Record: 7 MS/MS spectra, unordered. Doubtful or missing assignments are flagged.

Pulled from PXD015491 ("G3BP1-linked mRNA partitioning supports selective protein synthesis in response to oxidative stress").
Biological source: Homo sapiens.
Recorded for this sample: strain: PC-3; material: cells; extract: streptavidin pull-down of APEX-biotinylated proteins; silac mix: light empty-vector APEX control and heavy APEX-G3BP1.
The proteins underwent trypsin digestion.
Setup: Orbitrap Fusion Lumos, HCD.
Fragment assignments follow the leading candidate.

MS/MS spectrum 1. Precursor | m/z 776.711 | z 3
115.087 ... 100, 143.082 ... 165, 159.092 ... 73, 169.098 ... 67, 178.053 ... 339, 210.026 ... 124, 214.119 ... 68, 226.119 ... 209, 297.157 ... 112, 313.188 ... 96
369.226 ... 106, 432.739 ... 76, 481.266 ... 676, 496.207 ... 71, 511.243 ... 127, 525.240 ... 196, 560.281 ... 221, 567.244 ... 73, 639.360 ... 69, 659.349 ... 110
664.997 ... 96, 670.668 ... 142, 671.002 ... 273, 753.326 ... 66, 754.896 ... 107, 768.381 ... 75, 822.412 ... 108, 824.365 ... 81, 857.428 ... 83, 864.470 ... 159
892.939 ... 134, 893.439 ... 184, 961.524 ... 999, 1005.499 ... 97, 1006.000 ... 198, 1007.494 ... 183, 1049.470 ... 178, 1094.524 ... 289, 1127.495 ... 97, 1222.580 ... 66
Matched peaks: no assignments
Call: no peptide assigned

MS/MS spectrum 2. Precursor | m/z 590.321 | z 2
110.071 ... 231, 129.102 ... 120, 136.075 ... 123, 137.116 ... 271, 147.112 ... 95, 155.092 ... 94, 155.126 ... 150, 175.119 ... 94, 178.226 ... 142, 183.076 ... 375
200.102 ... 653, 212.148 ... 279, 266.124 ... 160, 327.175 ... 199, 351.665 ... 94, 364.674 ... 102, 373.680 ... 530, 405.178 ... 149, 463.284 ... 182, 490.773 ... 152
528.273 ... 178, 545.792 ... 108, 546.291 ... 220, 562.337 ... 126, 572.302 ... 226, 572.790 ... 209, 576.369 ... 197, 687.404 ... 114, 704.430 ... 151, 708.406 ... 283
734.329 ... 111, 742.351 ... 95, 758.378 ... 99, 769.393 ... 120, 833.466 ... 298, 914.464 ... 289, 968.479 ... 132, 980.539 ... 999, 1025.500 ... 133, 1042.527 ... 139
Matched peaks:
155.13 → y(1) +K[Label:13C(6)15N(2)]
212.15 → y(2) +G
327.18 → y(3) +D
463.28 → y(4) +K[Label:13C(6)15N(2)]
576.37 → y(5) +L
704.43 → y(6) +Q
833.47 → y(7) +E
980.54 → y(8) +F
490.77 → y(8)^2+
200.10 → b(2) +AQ
968.48 → b(8)
1025.50 → b(9) +G
137.12 → y(1)-H2O
687.40 → y(6)-NH3
545.79 → y(9)-H2O^2+
546.29 → y(9)-NH3^2+
183.08 → b(2)-NH3
405.18 → internal QFE
Call: AQFEQLK[Label:13C(6)15N(2)]DGK[Label:13C(6)15N(2)]
Match confidence: 99%
Intensity explained: 57% | Protein: Plectin (PLEC, Q15149) | Stretches of unproven order: A1-Q2

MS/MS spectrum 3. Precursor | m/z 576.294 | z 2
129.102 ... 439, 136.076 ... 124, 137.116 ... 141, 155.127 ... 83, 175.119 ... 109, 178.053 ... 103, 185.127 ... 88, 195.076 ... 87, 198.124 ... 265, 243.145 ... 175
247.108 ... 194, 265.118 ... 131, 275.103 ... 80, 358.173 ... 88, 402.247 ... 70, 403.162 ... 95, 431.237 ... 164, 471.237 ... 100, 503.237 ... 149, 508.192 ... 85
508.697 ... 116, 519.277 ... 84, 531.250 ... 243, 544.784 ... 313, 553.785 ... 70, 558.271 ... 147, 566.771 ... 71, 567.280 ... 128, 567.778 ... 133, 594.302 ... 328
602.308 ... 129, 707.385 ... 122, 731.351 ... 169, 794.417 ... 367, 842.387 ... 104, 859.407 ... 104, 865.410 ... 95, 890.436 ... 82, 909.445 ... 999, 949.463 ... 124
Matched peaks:
175.12 → y(1) +R
431.24 → y(4) +AQG
594.30 → y(5) +Y
707.39 → y(6) +L
794.42 → y(7) +S
909.45 → y(8) +D
519.28 → y(9)^2+ +K
243.15 → b(2) +[Carbamidomethyl]-GK
358.17 → b(3) +D
567.78 → precursor-NH3^2+
136.08 → Imm-Y
Call: [Carbamidomethyl]-GKDSLYAQGR
Match confidence: 80%
Lower-ranked matches: GK[Carbamidomethyl]DSLYAQGR (5%)
Too few site-determining ions to place the modification firmly.
Protein: Ribosomal protein eL42-like (RPL36AL, Q969Q0)

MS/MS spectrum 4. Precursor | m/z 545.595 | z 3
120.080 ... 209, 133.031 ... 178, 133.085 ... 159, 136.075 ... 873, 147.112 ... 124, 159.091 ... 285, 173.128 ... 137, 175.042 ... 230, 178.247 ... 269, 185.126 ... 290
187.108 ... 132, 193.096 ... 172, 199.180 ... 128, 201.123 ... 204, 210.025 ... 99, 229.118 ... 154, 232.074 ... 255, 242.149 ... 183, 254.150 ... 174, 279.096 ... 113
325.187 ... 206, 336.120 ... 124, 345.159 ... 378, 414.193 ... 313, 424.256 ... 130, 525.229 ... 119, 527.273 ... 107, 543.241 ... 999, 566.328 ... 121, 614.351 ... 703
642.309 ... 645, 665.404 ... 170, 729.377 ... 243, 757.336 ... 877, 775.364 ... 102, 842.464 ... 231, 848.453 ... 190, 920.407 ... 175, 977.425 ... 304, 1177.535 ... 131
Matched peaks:
185.13 → y(1) +R[Label:13C(6)15N(4)]
414.19 → y(3) +ND
543.24 → y(4) +E
642.31 → y(5) +V
757.34 → y(6) +D
920.41 → y(7) +Y
977.43 → y(8) +G
1177.54 → y(10) +SL
232.07 → b(2) +AC[Carbamidomethyl]
345.16 → b(3) +L
525.23 → y(4)-H2O
527.27 → b(5)-H2O
173.13 → internal IS-CO
201.12 → internal IS
229.12 → internal VE
279.10 → internal YD
336.12 → internal GYD
136.08 → Imm-Y
Call: AC[Carbamidomethyl]LISLGYDVENDR[Label:13C(6)15N(4)]
Match confidence: 99%
Intensity explained: 58% | Protein: Alpha-actinin-4 (ACTN4, O43707) | Stretches of unproven order: A1-C2, S5-L6, N12-D13

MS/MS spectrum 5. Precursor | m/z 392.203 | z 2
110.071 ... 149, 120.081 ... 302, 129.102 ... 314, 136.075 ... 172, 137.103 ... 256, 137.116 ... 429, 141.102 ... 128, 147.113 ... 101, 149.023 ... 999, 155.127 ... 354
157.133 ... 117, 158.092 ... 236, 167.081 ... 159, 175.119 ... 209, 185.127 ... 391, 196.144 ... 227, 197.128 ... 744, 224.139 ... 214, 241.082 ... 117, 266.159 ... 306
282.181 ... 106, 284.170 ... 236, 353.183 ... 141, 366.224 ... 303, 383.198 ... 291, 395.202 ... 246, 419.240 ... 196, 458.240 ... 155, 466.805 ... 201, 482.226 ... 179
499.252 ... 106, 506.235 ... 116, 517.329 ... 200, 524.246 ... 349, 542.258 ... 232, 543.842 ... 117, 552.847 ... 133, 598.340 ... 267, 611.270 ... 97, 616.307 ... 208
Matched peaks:
185.13 → y(1) +R[Label:13C(6)15N(4)]
499.25 → y(5)
542.26 → b(7)
224.14 → y(2)-H2O
482.23 → y(5)-NH3
524.25 → b(7)-H2O
158.09 → a(3)
383.20 → precursor-H2O^2+
Call: GGAVAADGR[Label:13C(6)15N(4)]
Match confidence: 25%

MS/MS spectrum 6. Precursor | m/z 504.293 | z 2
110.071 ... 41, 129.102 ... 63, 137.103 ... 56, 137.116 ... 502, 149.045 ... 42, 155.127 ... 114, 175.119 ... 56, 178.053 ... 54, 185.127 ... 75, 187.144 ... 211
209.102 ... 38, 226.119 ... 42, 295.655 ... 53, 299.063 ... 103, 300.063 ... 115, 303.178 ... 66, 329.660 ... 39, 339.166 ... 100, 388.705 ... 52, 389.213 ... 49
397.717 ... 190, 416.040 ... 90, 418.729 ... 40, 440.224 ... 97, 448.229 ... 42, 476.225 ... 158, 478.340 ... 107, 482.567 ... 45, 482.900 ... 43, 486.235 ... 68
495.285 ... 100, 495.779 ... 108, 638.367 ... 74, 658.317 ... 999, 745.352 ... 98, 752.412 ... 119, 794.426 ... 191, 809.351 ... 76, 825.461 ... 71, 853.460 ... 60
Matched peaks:
155.13 → y(1) +K[Label:13C(6)15N(2)]
478.34 → b(4)
638.37 → b(5) +C[Carbamidomethyl]
752.41 → b(6) +N
853.46 → b(7) +T
137.12 → y(1)-H2O
825.46 → a(7)
495.29 → precursor-H2O^2+
495.78 → precursor-NH3^2+
Call: R[Label:13C(6)15N(4)]VIVC[Carbamidomethyl]NTK[Label:13C(6)15N(2)]
Match confidence: 70%

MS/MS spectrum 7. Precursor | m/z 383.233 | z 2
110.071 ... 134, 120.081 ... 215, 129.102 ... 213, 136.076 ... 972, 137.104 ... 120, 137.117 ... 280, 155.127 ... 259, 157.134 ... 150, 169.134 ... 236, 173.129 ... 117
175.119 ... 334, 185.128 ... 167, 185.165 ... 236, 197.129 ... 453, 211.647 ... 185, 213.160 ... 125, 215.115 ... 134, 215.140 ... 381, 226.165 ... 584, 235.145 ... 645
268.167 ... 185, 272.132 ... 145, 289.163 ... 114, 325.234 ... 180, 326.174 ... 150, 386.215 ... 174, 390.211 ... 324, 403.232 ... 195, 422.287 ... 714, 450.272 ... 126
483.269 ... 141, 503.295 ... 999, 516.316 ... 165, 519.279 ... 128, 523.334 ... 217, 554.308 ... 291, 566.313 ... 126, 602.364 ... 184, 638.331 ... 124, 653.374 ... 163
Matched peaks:
155.13 → y(1) +K[Label:13C(6)15N(2)]
226.17 → y(2) +A
325.23 → y(3) +V
422.29 → y(4) +P
211.65 → y(4)^2+
523.33 → y(5) +T
137.12 → y(1)-H2O
326.17 → b(3)-H2O
215.14 → a(2)
268.17 → internal PVA
Call: ELTPVAK[Label:13C(6)15N(2)]
Match confidence: 99%
Intensity explained: 29% | Protein: Interferon-induced protein with tetratricopeptide repeats 2 (IFIT2, P09913) | Stretches of unproven order: E1-L2